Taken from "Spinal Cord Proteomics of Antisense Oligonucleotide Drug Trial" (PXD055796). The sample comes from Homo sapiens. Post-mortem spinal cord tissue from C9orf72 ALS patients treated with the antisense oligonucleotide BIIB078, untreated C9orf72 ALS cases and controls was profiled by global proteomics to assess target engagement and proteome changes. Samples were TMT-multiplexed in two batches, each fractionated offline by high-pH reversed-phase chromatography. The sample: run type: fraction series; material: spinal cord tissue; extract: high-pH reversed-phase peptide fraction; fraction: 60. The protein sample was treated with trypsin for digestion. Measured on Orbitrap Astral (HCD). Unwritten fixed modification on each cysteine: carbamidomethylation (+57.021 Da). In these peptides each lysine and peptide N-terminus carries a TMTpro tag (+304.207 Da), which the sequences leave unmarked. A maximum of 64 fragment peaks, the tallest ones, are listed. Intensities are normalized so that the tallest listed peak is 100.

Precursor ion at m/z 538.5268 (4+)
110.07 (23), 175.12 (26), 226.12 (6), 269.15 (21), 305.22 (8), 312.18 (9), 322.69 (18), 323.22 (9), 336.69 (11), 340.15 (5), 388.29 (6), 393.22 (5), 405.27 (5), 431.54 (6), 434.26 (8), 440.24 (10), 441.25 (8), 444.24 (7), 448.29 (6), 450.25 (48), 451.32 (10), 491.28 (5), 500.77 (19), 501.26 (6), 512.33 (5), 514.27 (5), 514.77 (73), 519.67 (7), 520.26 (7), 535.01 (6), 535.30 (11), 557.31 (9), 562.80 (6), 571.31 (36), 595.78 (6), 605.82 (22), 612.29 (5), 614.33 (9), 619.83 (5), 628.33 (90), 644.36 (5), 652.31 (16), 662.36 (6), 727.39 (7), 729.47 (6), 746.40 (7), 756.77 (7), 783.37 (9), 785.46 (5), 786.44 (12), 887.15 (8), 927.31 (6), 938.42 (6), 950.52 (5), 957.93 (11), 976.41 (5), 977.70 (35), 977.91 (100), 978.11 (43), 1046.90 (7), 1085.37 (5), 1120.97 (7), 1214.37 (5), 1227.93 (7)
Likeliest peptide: ETHLNELNIMDPQHR
Probability: 0.99
PTMs: only the fixed ones
Elemental formula: C85[13C]7H148N26[15N]2O29S
Theoretical neutral mass: 2150.0863 Da
Precursor error: -3.8 ppm
Intensity explained: 47%
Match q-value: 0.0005
Measured neutral mass: 2150.078 Da
Order taken from the database: I9-M10
Fragment annotation: H immonium = 110.07, y1 = 175.12, int PQ = 226.12, y4^2 = 269.15, intact tag = 305.22, y2 = 312.18, b3^2 = 336.69, b4^2 = 393.22, b1 = 434.26, y3 = 440.24, b5-H2O^2 = 441.25, b5^2 = 450.25, b6^2 = 514.77, y4-NH3 = 520.26, b2 = 535.30, b7-NH3^2 = 562.80, b7^2 = 571.31, b8-NH3^2 = 619.83, b8^2 = 628.33, a3 = 644.36, y5 = 652.31